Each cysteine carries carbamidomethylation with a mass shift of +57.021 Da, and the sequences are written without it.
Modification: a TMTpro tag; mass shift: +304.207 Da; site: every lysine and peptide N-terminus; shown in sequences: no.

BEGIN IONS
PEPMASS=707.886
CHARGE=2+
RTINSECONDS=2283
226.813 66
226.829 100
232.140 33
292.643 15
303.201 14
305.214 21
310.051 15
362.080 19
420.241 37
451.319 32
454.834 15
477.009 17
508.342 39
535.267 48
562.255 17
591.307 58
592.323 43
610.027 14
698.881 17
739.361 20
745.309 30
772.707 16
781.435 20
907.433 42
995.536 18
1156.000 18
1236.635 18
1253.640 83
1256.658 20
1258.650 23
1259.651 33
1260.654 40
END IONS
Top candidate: DDVGTDGK
Est. probability: 0.98
Mods: only the fixed ones
Molecular formula: C47[13C]14H101N11[15N]4O22
Calculated mass: 1413.7597 Da
Cleavages seen: 5 of 7
Protein's organism: Bdellovibrio bacteriovorus
Neutral mass: 1413.757 Da
Residues the ladder does not order: G4-D6
Annotated peaks: 451.319 y1, 508.342 y2, 781.435 y5, 995.536 y7, 420.241 b1, 535.267 b2, 907.433 b6, 698.881 precursor-H2O^2, 305.214 intact tag

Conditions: The analysed material came from Bdellovibrio bacteriovorus HD100. Sample conditions: strain: HD100 and K-12 MG1655; material: cell pellet; genotype: wild type; medium: Ca/HEPES buffer. Digest: trypsin. MS instrument: Orbitrap Fusion Lumos.